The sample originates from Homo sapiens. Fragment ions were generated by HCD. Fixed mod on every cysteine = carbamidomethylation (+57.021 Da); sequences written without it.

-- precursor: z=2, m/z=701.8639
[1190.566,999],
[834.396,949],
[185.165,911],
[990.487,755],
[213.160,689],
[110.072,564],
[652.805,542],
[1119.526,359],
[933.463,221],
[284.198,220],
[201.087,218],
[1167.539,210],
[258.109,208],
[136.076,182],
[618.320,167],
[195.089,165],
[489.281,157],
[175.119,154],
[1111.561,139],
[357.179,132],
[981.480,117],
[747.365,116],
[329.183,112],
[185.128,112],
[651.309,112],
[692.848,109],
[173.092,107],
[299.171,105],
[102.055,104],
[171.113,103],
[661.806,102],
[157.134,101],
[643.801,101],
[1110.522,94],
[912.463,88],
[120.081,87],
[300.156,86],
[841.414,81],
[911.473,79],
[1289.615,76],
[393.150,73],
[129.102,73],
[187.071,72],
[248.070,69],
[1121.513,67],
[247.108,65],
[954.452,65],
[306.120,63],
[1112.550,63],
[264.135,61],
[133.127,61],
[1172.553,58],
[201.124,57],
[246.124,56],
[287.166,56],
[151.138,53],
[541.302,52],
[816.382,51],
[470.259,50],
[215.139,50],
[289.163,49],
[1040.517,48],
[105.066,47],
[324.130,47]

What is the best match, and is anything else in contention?
IVAEGVSEESLNR, probability 99%

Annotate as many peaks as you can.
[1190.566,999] [y11+],
[834.396,949] [y7+],
[185.165,911] [a2+],
[990.487,755] [y9+],
[213.160,689] [b2+],
[110.072,564] [unknown],
[652.805,542] [unknown],
[1119.526,359] [y10+],
[933.463,221] [y8+],
[284.198,220] [b3+],
[201.087,218] [internal AE],
[1167.539,210] [unknown],
[258.109,208] [internal AEG],
[136.076,182] [unknown],
[618.320,167] [y5+],
[195.089,165] [unknown],
[489.281,157] [y4+],
[175.119,154] [y1+],
[1111.561,139] [unknown],
[357.179,132] [internal VAEG],
[981.480,117] [unknown],
[747.365,116] [y6+],
[329.183,112] [unknown],
[185.128,112] [unknown],
[651.309,112] [unknown],
[692.848,109] [unknown],
[173.092,107] [internal AE-CO],
[299.171,105] [unknown],
[102.055,104] [imm. E],
[171.113,103] [internal VA],
[661.806,102] [unknown],
[157.134,101] [unknown],
[643.801,101] [unknown],
[1110.522,94] [unknown],
[912.463,88] [unknown],
[120.081,87] [unknown],
[300.156,86] [internal VAE],
[841.414,81] [unknown],
[911.473,79] [unknown],
[1289.615,76] [unknown],
[393.150,73] [unknown],
[129.102,73] [unknown],
[187.071,72] [internal EG],
[248.070,69] [unknown],
[1121.513,67] [unknown],
[247.108,65] [unknown],
[954.452,65] [unknown],
[306.120,63] [unknown],
[1112.550,63] [unknown],
[264.135,61] [unknown],
[133.127,61] [unknown],
[1172.553,58] [y11-H2O+],
[201.124,57] [internal SL],
[246.124,56] [unknown],
[287.166,56] [unknown],
[151.138,53] [unknown],
[541.302,52] [unknown],
[816.382,51] [y7-H2O+],
[470.259,50] [b5+],
[215.139,50] [unknown],
[289.163,49] [y2+],
[1040.517,48] [unknown],
[105.066,47] [unknown],
[324.130,47] [unknown]

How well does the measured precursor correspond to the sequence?
Calculation gives m/z 701.8623, hence an error of +2.3 ppm.